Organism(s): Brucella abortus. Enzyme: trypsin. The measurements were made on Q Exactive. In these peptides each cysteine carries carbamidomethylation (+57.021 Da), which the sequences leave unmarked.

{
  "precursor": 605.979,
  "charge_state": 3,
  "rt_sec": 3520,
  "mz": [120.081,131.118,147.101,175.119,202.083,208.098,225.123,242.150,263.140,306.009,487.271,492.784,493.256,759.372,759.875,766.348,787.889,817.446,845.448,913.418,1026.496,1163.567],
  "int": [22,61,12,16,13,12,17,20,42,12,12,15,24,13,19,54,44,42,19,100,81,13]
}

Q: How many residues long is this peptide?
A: Its length is 17 residues.

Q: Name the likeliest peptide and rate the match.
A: LQGPGLSHLFGTDNFGR
Conf.: 99%

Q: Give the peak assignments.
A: 120.08 = F immonium, 175.12 = y1, 225.12 = b2-NH3, 242.15 = b2, 493.26 = y4, 759.37 = y14(2+), 759.88 = y14(2+) iso1, 766.35 = y7, 787.89 = y15(2+), 913.42 = y8, 1026.50 = y9, 1163.57 = y10